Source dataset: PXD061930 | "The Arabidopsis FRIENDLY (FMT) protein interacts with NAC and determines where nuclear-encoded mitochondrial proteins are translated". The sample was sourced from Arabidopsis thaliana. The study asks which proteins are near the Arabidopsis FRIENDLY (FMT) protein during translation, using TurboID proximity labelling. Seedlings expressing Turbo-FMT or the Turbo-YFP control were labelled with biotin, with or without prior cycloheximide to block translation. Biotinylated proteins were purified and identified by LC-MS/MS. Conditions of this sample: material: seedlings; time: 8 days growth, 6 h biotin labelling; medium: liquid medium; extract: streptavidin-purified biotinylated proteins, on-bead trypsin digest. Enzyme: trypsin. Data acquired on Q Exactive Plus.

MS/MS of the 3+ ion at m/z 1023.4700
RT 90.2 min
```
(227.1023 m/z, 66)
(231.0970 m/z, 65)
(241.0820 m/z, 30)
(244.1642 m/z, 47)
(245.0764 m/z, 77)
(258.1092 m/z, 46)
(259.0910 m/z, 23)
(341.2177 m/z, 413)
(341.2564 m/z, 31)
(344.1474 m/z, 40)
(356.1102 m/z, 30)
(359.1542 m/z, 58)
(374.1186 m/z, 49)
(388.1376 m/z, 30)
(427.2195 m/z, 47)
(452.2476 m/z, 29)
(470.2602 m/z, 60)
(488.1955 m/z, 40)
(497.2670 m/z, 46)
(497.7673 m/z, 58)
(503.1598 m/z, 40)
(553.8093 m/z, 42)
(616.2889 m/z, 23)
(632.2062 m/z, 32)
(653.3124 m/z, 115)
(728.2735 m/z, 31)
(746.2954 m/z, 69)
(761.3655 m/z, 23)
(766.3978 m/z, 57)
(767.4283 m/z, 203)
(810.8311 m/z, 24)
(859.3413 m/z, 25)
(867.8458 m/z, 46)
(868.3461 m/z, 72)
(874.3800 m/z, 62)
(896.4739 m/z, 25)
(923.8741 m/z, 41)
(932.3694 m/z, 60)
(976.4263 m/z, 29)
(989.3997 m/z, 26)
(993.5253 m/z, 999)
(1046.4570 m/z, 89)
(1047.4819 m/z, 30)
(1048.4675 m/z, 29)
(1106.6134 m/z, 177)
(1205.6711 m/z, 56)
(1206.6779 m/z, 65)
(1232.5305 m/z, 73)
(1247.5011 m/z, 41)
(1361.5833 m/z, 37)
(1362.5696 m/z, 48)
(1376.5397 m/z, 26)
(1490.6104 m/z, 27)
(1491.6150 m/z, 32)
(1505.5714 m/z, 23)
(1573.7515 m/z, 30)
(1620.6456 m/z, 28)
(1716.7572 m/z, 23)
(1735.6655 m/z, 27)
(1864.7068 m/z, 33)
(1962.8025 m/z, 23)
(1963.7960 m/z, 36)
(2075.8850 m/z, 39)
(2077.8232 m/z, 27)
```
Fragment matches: y2 244.16; y3 341.22; y4 470.26; y7 767.43; y8 896.47; y9 993.53; y9(2+) 497.27; y10 1106.61; y10(2+) 553.81; y11 1205.67; y19(2+) 1047.48; b2 231.10; b3 359.15; b4 488.20; b6 746.30; b7 874.38; b9 1046.46; b11 1232.53; b12 1361.58; b13 1490.61; b15(2+) 867.85; b16(2+) 932.37; b17 1962.80; b18 2075.89; y4-H2O 452.25; b6-H2O 728.27; b15-NH3(2+) 859.34; internal-PE 227.10; internal-EE-H2O 241.08; internal-ED 245.08; internal-EQ 258.11; internal-EE 259.09; internal-DEV 344.15; internal-EED-H2O 356.11; internal-EED 374.12; internal-EEE 388.14; internal-EPTV 427.22; internal-EEED 503.16; internal-PEPTVE 653.31; b15(2+) iso1 868.35; y11 iso1 1206.68; b13 iso1 1491.62; b17 iso1 1963.80
Proposed peptide: TEQEEEKTAGEEEEDEVIPEPTVEPPK
Match probability: 99%
Other candidates: -
Modifications: none | Formula: C129H202N30O56 | Calculated monoisotopic mass: 3067.3881 Da | Error: +0.0 ppm | Explained intensity: 84% | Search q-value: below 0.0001 | Precursor neutral mass: 3067.388 Da | Order not shown by the fragments: T1-E2, G10-E11, E14-D15, P21-V23, P26-K27